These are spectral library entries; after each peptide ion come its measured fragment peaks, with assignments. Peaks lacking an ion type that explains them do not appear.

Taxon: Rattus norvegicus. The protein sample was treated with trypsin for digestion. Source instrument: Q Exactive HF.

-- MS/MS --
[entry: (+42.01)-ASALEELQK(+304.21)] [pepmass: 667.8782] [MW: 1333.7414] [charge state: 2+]
m/z|I(rel)|label
157.134|4|internal-AL-CO
183.076|20|b2-H2O
185.128|4|internal-AL
201.087|16|b2
215.139|5|internal-LE-CO
241.082|3|internal-EE-H2O
243.134|19|internal-LE
244.129|6|a3
254.114|80|b3-H2O
259.092|10|internal-EE
272.124|100|b3
272.159|4|internal-SAL
305.214|9|tag ion
314.171|4|internal-ALE
354.166|3|internal-LEE-H2O
372.177|12|internal-LEE
385.208|55|b4
401.203|6|internal-SALE
451.320|74|y1
514.251|21|b5
561.369|8|y2-H2O
562.352|26|y2-NH3
579.379|63|y2
643.293|3|b6
692.463|42|y3
803.494|7|y4-H2O
804.480|3|y4-NH3
821.505|29|y4
932.537|7|y5-H2O
933.522|3|y5-NH3
950.548|24|y5
1063.633|4|y6
Chance of being right: 0.99

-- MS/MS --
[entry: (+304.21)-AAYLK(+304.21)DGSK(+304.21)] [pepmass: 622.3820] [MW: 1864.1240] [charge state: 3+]
m/z|I(rel)|label
305.214|19|tag ion
376.251|16|b1
447.288|14|b2
451.320|20|y1
595.373|60|y3
610.352|18|b3
723.436|16|b4
1142.704|9|y5
1155.738|18|b5
1270.765|52|b6
1489.888|10|y8
1865.129|100|precursor
Chance of being right: 0.99

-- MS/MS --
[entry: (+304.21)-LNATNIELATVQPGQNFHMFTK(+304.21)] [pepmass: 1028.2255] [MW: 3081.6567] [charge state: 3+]
m/z|I(rel)|label
110.071|34|imm. H
120.081|20|imm. F
305.215|19|tag ion
418.299|17|b1
451.320|47|y1
532.342|24|b2
552.368|18|y2
603.380|18|b3
699.437|36|y3
818.470|68|b5
931.555|34|b6
1060.596|100|b7
1173.681|24|b8
1244.720|23|b9
Chance of being right: 0.99

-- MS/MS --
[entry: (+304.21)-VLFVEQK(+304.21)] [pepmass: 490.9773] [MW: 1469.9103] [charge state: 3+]
m/z|I(rel)|label
120.081|50|imm. F
201.123|4|internal-VE-CO
226.164|3|y1²⁺
229.118|3|internal-VE
305.214|13|tag ion
376.288|10|a1
404.283|38|b1
451.320|50|y1
489.372|3|a2
517.367|82|b2
561.371|3|y2-H2O
562.352|29|y2-NH3
579.378|24|y2
636.440|16|a3
664.435|100|b3
690.411|9|y3-H2O
691.398|2|y3-NH3
708.421|19|y3
735.508|4|a4
763.504|20|b4
807.490|3|y4
892.546|5|b5
Chance of being right: 0.99

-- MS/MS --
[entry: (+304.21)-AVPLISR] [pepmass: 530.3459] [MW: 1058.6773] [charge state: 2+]
m/z|I(rel)|label
158.092|6|y1-NH3
175.119|25|y1
245.125|7|y2-NH3
305.215|11|tag ion
376.252|14|b1
475.320|31|b2
568.346|13|y5-NH3
572.372|6|b3
585.372|15|y5
685.457|25|b4
1059.686|100|precursor
Chance of being right: 0.99